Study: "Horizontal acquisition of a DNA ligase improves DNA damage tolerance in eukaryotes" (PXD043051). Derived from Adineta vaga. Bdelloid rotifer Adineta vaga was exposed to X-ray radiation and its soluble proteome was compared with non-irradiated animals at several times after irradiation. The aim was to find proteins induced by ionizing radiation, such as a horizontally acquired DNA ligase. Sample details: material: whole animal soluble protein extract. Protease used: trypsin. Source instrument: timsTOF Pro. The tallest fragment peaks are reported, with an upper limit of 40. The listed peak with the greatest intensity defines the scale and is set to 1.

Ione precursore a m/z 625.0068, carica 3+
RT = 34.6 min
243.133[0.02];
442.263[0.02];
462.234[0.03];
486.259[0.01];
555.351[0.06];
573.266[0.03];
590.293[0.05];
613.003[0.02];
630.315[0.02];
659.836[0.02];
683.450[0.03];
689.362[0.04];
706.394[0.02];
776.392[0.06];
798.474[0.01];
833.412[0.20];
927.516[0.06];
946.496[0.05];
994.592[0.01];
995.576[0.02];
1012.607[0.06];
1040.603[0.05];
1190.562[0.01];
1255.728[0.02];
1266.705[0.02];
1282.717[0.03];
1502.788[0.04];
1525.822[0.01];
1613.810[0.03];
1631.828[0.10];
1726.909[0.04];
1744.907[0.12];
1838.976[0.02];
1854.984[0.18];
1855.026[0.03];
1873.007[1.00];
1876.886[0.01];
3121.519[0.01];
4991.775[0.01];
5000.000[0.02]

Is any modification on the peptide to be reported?
No, none to report.

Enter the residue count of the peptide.
Residues: 17.

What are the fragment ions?
243.133 is internal LE, 442.263 is b4, 462.234 is y4, 486.259 is internal LKDE, 555.351 is b5, 573.266 is y5-NH3, 590.293 is y5, 659.836 is y12^2, 683.450 is b6, 689.362 is y6, 706.394 is b13^2, 776.392 is y7, 798.474 is b7, 833.412 is y8, 927.516 is b8, 946.496 is y9, 1012.607 is a9, 1040.603 is b9, 1190.562 is y11, 1266.705 is b12-NH3, 1502.788 is y14, 1525.822 is b14, 1613.810 is y15-H2O, 1631.828 is y15, 1726.909 is b16, 1744.907 is y16, 1873.007 is precursor

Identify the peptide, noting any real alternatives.
KLEALKDELGSVQNSNK
Confidence: 99%

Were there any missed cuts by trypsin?
No cut occurred after K1 and K6, so the count is 2.

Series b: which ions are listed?
b4, b5, b6, b7, b8, b9, b13, b14 and b16.